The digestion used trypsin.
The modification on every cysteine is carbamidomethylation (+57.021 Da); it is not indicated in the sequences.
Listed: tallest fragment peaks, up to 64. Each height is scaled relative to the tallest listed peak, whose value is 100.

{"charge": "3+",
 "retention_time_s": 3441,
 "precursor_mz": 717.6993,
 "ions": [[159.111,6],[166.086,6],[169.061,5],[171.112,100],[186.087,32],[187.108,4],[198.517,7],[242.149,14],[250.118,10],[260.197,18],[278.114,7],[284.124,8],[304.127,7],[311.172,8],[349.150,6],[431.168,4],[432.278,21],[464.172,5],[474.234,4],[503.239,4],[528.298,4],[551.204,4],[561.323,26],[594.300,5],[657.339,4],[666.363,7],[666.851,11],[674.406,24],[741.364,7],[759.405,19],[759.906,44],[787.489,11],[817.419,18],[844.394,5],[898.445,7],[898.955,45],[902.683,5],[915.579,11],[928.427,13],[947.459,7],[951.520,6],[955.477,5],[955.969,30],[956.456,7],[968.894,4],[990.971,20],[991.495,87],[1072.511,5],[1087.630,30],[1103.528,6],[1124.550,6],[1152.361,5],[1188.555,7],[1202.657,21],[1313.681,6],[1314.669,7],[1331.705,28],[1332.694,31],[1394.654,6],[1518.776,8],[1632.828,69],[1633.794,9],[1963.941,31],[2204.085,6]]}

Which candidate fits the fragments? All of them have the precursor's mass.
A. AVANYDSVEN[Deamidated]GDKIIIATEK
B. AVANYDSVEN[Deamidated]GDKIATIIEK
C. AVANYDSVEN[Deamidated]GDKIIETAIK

C, AVANYDSVEN[Deamidated]GDKIIETAIK. Matched b and y fragment ions: 14 for A, 13 for B and 16 for C.

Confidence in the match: 99%
Explained peaks: internal SV-CO at 159.11, b(2) at 171.11, internal AN at 186.09, internal SV at 187.11, b(3) at 242.15, internal NY-CO at 250.12, y(2) at 260.20, internal NY at 278.11, internal ANY at 349.15, y(4) at 432.28, y(5) at 561.32, y(12)-H2O²⁺ at 657.34, y(12)²⁺ at 666.36, y(6) at 674.41, y(14)²⁺ at 759.41, y(7) at 787.49, y(16)²⁺ at 898.45, y(8) at 915.58, y(17)²⁺ at 955.48, y(10) at 1087.63, y(11) at 1202.66, y(12)-H2O at 1313.68, y(12)-NH3 at 1314.67, y(12) at 1331.71, y(15) at 1632.83, y(18)-NH3 at 1963.94